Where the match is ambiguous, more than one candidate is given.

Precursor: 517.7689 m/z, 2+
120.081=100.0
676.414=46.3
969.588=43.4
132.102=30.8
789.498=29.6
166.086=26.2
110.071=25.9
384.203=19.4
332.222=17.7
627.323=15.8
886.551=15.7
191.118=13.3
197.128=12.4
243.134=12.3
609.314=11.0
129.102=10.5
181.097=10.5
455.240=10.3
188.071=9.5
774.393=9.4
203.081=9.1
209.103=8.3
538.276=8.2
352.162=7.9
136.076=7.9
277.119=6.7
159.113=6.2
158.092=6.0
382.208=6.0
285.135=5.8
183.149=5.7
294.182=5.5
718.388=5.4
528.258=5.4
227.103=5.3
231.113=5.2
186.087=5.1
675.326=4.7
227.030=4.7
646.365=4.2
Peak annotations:
  132.102 y1+
  384.203 b3+
  455.240 b4+
  627.323 b6+
  774.393 b7+
  243.134 y2-H2O+
  538.276 b5-H2O+
  609.314 b6-H2O+
  209.103 int(HA)
  277.119 int(FE)
  285.135 int(FH)
  110.071 immonium H
  120.081 immonium F
Match: VFHATAFEL (99%)
Calculated mass: 1033.5233 Da; Error: -0.0 ppm; Share of listed intensity explained: 44%; Bonds covered: 5 of 8; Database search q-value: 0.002; From protein: Serpin H1 (SERPINH1, P50454); Residues: 351-359

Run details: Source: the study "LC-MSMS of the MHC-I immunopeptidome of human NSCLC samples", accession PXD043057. Material from Homo sapiens was analysed. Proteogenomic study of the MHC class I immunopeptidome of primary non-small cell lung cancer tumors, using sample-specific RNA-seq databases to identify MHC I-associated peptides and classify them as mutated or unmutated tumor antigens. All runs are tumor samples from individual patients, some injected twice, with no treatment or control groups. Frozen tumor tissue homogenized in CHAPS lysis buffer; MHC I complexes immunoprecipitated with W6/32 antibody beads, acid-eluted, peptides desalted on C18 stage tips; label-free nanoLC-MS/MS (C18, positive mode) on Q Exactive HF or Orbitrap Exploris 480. Sample details: material: lung tumor tissue; clinical group: non-small cell lung carcinoma; extract: MHC class I immunoprecipitation (W6/32), eluted peptides. Data were acquired on peptides that had not been treated with a protease.